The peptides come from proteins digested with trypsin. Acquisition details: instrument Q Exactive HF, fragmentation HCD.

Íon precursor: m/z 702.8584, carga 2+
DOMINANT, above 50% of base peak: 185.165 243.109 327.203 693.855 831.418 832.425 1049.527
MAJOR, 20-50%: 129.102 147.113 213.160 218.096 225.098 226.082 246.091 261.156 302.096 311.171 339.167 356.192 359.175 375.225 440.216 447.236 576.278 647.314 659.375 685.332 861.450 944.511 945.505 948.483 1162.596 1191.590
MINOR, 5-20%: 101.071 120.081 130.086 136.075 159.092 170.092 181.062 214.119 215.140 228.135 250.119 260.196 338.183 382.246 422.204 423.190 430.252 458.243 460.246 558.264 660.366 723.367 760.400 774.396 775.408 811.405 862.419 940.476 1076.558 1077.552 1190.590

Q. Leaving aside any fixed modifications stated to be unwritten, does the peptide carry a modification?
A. No, none.

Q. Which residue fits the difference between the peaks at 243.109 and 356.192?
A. Gap: 113.083 | Match: leucine or isoleucine (L/I) | Residue mass: 113.084

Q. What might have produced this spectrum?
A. QNLTSTLAEWNK (99%)

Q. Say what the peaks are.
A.
m/z 693.855: precursor-H2O++
m/z 1049.527: y9
m/z 243.109: b2
m/z 948.483: y8
m/z 440.216: b4-NH3
m/z 647.314: y5
m/z 447.236: y3
m/z 261.156: y2
m/z 147.113: y1
m/z 861.450: y7
m/z 129.102: y1-H2O
m/z 226.082: b2-NH3
m/z 576.278: y4
m/z 339.167: b3-NH3
m/z 356.192: b3
m/z 225.098: b2-H2O
m/z 760.400: y6
m/z 159.092: W immonium
m/z 101.071: a1
m/z 940.476: b9-H2O
m/z 130.086: y1-NH3
m/z 228.135: internal NL
m/z 558.264: y4-H2O
m/z 338.183: b3-H2O
m/z 215.140: internal LT

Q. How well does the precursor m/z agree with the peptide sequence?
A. -1.6 ppm, based on a calculated m/z of 702.8595.

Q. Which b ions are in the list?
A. b2 and b3.

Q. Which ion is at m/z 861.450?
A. Peak m/z 861.450 -> y7: the last 7 residues (TLAEWNK), charge 1+.